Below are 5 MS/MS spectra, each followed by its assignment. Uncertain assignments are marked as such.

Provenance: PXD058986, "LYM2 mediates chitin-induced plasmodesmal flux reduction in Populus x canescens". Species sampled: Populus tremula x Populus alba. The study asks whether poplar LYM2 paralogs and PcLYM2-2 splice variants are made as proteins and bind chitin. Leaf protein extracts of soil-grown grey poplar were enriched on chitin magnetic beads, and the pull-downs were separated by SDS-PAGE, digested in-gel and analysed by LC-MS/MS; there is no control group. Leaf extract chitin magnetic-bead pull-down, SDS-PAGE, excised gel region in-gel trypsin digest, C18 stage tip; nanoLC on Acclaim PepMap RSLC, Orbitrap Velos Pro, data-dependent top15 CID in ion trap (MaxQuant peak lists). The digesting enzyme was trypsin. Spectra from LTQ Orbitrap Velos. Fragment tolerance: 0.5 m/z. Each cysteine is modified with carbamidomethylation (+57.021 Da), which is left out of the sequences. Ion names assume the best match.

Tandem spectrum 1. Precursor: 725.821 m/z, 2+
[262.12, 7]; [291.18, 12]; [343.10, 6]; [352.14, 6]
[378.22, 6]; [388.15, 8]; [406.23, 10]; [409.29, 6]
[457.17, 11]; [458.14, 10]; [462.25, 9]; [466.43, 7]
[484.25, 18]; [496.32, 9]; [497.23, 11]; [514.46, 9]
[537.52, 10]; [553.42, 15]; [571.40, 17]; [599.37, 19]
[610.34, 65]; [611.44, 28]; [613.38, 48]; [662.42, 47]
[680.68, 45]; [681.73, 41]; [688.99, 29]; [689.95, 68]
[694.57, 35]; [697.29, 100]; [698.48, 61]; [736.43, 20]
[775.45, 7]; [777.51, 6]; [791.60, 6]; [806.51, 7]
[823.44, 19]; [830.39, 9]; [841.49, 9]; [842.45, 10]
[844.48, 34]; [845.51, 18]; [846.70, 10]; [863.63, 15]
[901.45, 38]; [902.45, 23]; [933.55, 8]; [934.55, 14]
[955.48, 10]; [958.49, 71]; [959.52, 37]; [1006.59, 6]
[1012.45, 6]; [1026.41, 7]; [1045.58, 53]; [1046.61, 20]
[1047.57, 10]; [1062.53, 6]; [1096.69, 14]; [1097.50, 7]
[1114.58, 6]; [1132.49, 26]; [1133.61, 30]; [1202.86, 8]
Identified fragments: none
Potential peptides: no reliable match

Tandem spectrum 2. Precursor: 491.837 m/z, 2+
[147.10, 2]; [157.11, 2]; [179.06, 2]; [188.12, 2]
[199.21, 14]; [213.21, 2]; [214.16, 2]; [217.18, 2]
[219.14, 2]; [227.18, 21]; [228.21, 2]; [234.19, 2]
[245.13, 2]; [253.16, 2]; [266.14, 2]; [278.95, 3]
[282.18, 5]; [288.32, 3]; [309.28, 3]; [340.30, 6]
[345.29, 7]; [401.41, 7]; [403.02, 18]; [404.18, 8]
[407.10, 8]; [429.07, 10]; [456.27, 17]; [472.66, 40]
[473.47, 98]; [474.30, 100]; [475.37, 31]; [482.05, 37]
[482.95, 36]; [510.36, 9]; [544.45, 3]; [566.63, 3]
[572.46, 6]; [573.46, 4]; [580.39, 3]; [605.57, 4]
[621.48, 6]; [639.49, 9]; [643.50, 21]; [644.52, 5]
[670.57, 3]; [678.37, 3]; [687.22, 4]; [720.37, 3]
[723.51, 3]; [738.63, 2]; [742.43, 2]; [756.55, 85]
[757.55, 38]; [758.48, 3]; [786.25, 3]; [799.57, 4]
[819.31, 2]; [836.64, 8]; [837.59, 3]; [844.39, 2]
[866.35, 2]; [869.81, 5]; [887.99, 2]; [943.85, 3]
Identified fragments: 572.46 = y5, 643.50 = y6, 756.55 = y7, 227.18 = b2, 340.30 = b3, 723.51 = b7, 836.64 = b8, 199.21 = a2, 644.52 = y6 M+1, 757.55 = y7 M+1, 837.59 = b8 M+1
Potential peptides:
- ILLALQALK (0.70)

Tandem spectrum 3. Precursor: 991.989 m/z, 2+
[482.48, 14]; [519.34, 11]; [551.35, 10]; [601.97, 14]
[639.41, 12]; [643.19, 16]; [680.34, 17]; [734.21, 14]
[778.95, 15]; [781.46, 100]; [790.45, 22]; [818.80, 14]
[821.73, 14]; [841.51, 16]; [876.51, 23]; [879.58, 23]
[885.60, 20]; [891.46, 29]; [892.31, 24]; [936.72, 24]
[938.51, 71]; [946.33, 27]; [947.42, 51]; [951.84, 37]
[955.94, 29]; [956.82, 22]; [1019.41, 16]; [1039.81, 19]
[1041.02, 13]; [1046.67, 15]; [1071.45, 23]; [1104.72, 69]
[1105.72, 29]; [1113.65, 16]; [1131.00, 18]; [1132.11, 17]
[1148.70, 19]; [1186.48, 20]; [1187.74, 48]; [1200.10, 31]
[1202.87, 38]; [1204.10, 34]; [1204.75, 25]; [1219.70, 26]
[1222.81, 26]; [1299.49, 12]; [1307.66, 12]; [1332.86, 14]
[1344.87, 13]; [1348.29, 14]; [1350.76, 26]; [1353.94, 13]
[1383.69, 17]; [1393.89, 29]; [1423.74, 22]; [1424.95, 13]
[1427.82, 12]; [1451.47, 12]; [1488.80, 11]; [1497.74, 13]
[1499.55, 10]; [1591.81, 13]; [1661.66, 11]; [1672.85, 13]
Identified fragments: 680.34 = y5, 781.46 = y6, 1104.72 = y9, 1219.70 = y10, 1393.89 = y12, 879.58 = b8, 1202.87 = b11, 1105.72 = y9 M+1
Potential peptides:
- VVLDYSSDPLITDENFR (0.85)

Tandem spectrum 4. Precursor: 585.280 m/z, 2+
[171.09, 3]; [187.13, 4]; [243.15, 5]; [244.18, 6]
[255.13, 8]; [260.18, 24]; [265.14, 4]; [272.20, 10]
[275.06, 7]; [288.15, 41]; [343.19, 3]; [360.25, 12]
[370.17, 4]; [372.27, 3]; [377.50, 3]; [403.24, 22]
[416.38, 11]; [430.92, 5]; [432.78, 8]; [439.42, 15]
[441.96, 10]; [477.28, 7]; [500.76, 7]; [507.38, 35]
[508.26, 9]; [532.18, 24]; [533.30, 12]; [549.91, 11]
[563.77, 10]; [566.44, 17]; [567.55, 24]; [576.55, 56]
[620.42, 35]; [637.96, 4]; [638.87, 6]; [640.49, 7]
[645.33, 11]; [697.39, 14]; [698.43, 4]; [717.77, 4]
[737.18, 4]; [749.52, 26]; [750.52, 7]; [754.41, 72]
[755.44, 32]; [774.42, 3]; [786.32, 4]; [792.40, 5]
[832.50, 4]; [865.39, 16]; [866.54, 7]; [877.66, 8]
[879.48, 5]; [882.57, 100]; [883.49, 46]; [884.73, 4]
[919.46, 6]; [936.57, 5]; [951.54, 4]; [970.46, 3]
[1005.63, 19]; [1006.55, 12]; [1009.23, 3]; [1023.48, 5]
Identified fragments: none
Potential peptides: no confident match

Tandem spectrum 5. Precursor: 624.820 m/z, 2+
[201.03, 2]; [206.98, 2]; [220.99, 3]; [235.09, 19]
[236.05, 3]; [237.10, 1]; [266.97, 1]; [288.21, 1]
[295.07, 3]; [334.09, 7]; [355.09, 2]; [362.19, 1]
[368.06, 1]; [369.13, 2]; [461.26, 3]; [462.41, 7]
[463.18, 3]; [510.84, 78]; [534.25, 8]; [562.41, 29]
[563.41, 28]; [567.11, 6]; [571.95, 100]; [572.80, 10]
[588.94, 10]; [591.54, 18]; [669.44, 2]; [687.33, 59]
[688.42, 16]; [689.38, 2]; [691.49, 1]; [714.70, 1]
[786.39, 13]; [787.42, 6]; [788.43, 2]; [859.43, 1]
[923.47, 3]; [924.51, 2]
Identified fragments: 461.26 = y4, 687.33 = y6, 786.39 = y7, 923.47 = y8, 462.41 = y8^2+, 510.84 = y9^2+, 562.41 = b5, 534.25 = a5, 688.42 = y6 M+1, 787.42 = y7 M+1, 924.51 = y8 M+1
Potential peptides:
- DIPHVPEGQTR (0.95)